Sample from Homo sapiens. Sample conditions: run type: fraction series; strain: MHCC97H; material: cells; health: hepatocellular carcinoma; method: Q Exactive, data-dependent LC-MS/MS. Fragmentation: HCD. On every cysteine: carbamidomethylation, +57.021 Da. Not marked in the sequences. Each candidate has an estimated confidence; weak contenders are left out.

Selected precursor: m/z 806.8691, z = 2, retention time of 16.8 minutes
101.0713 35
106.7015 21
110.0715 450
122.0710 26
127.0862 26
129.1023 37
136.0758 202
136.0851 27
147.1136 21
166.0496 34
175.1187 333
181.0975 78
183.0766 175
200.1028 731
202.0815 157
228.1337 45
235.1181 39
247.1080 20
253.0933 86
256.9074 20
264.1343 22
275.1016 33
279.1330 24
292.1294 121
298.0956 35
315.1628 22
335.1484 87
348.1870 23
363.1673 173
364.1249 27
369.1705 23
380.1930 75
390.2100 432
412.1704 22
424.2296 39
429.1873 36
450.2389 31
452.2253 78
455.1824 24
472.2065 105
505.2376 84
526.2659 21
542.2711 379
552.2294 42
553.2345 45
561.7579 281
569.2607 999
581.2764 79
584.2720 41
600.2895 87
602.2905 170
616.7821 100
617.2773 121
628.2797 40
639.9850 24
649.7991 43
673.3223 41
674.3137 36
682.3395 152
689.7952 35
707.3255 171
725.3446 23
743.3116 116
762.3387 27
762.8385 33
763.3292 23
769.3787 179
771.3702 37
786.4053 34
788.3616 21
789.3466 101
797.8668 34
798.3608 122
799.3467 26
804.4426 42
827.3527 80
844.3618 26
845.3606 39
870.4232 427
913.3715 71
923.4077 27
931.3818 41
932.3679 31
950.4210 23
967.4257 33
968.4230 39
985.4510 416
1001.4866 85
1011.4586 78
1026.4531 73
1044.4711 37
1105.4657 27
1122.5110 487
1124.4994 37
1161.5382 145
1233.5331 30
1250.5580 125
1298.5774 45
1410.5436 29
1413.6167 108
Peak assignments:
y1: 175.1187
y2: 335.1484
y3: 472.2065
y4: 569.2607
y5: 682.3395
y6: 769.3787
y7: 870.4232
y8: 985.4510
y9: 1122.5110
y9++: 561.7579
y10: 1250.5580
y11: 1413.6167
y11++: 707.3255
b2: 200.1028
b3: 363.1673
b5: 628.2797
b6: 743.3116
b7: 844.3618
b8: 931.3818
b9: 1044.4711
y3-NH3: 455.1824
y4-NH3: 552.2294
y8-H2O: 967.4257
y8-NH3: 968.4230
y9-NH3: 1105.4657
y10-NH3: 1233.5331
y10-H2O++: 616.7821
y10-NH3++: 617.2773
y12-H2O++: 762.3387
y12-NH3++: 762.8385
b2-NH3: 183.0766
b8-H2O: 913.3715
b9-H2O: 1026.4531
b10-NH3: 1124.4994
a5: 600.2895
parent-H2O++: 797.8668
parent-NH3++: 798.3608
PH internal: 235.1181
HD internal: 253.0933
QY-CO internal: 264.1343
QY internal: 292.1294
HC internal: 298.0956
YQH internal: 429.1873
Q immonium: 101.0713
H immonium: 110.0715
Y immonium: 136.0758
Sequence: AQYQHDTSLPHCR 99%
PTMs: only the fixed ones
Theoretical neutral mass: 1611.7212 Da
Matched intensity: 69%
Taxon: Homo sapiens
Neutral mass: 1611.724 Da
Stretches of unproven order: A1-Q2